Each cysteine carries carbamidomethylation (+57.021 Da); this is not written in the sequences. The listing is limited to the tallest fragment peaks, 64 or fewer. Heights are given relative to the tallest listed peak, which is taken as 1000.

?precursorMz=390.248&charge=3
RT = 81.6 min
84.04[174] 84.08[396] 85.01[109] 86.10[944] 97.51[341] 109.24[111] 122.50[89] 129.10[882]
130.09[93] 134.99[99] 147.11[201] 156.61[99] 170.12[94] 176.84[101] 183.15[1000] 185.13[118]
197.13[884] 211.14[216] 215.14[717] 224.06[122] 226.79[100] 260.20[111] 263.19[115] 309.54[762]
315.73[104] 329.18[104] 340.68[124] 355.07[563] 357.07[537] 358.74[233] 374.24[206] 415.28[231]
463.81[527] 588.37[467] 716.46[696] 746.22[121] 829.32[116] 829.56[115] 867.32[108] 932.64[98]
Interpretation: ELPIKTINIK, 99%
Modifications: none
Chemical formula: C54H97N13O15
Intensity explained: 55%
Backbone bonds with an ion: 7 of 9
Measured neutral mass: 1167.722 Da
Residues the ladder does not order: E1-L2, T6-I7
Labelled peaks: {"imm. E-H2O": 84.04, "imm. K-NH3": 84.08, "imm. L/I": 86.10, "y1-H2O": 129.10, "y1-NH3": 130.09, "y1": 147.11, "a2": 215.14, "y2": 260.20, "y8^3": 309.54, "TIN internal": 329.18, "y6^2": 358.74, "y3": 374.24, "y7^2": 415.28, "y8^2": 463.81, "y5": 588.37, "y6": 716.46}

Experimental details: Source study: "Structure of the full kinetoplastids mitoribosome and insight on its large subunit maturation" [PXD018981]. The study covers Leishmania tarentolae and Trypanosoma cruzi cruzi. Peptides were produced with trypsin as the protease. The experiment used Q Exactive as its mass spectrometer.